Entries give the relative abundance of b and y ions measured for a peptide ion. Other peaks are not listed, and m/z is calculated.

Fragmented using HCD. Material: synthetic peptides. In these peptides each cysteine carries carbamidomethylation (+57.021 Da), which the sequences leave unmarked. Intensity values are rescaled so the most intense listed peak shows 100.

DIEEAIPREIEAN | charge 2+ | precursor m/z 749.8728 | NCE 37
133.061 <15> <y(1)>
204.098 <4> <y(2)>
229.118 <51> <b(2)>
333.140 <1> <y(3)>
358.161 <30> <b(3)>
487.203 <23> <b(4)>
558.241 <15> <b(5)>
671.325 <1> <b(6)>
731.368 <4> <y(6)>
828.421 <100> <y(7)>
924.479 <13> <b(8)>
941.505 <21> <y(8)>
1012.542 <26> <y(9)>
1053.521 <6> <b(9)>
1141.585 <13> <y(10)>
1166.605 <2> <b(10)>
1270.627 <9> <y(11)>
1295.648 <3> <b(11)>

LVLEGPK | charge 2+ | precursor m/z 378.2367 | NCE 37
147.113 <34> <y(1)>
213.160 <17> <b(2)>
244.166 <46> <y(2)>
301.187 <100> <y(3)>
430.230 <26> <y(4)>
543.314 <51> <y(5)>
642.382 <23> <y(6)>

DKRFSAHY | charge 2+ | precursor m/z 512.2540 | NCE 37
182.081 <18> <y(1)>
244.129 <2> <b(2)>
319.140 <50> <y(2)>
390.177 <2> <y(3)>
390.693 <5> <y(6)++>
400.230 <9> <b(3)>
421.717 <100> <b(7)++>
454.741 <42> <y(7)++>
477.209 <3> <y(4)>
547.299 <3> <b(4)>
624.278 <5> <y(5)>
634.331 <12> <b(5)>
705.368 <49> <b(6)>
780.379 <4> <y(6)>
842.427 <13> <b(7)>

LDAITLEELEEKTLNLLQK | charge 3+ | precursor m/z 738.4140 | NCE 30
147.113 <8> <y(1)>
229.118 <55> <b(2)>
275.171 <15> <y(2)>
300.155 <66> <b(3)>
388.255 <6> <y(3)>
413.239 <4> <b(4)>
608.351 <5> <y(10)++>
615.382 <6> <y(5)>
729.414 <10> <y(12)++>
793.935 <23> <y(13)++>
850.477 <27> <y(14)++>
901.001 <100> <y(15)++>
957.543 <19> <y(16)++>
993.062 <34> <y(17)++>
1050.575 <18> <y(18)++>
1086.652 <9> <y(9)>
1215.694 <10> <y(10)>

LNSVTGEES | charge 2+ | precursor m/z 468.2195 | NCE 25
106.050 <12> <y(1)>
228.134 <100> <b(2)>
235.092 <18> <y(2)>
315.166 <25> <b(3)>
364.135 <13> <y(3)>
421.157 <18> <y(4)>
522.204 <25> <y(5)>
621.273 <18> <y(6)>
708.305 <42> <y(7)>
822.348 <23> <y(8)>

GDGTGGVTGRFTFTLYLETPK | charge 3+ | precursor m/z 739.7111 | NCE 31
147.113 <29> <y(1)>
173.056 <22> <b(2)>
230.077 <12> <b(3)>
244.166 <63> <y(2)>
294.174 <9> <y(5)++>
331.125 <9> <b(4)>
345.213 <21> <y(3)>
474.256 <12> <y(4)>
587.340 <18> <y(5)>
734.365 <26> <b(15)++>
750.403 <30> <y(6)>
786.925 <25> <y(13)++>
815.897 <18> <b(16)++>
837.448 <59> <y(14)++>
863.487 <31> <y(7)>
886.983 <27> <y(15)++>
915.493 <40> <y(16)++>
944.004 <100> <y(17)++>
1023.039 <21> <y(19)++>
1080.552 <12> <y(20)++>

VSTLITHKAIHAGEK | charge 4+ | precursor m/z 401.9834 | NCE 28
147.113 <11> <y(1)>
167.092 <1> <y(3)++>
187.108 <15> <b(2)>
271.140 <7> <y(5)++>
285.168 <2> <y(8)+++>
330.854 <2> <y(9)+++>
333.177 <8> <y(3)>
363.201 <4> <y(7)++>
364.537 <5> <y(10)+++>
401.239 <3> <b(4)>
401.240 <3> <b(11)+++>
402.231 <29> <y(11)+++>
404.214 <18> <y(4)>
427.248 <7> <y(8)++>
439.926 <18> <y(12)+++>
473.609 <24> <y(13)+++>
486.940 <1> <b(14)+++>
495.778 <34> <y(9)++>
502.619 <27> <y(14)+++>
541.273 <15> <y(5)>
546.301 <79> <y(10)++>
602.844 <100> <y(11)++>
654.357 <9> <y(6)>
659.385 <80> <y(12)++>
709.909 <9> <y(13)++>
725.394 <23> <y(7)>
853.489 <19> <y(8)>
990.548 <4> <y(9)>
1091.596 <3> <y(10)>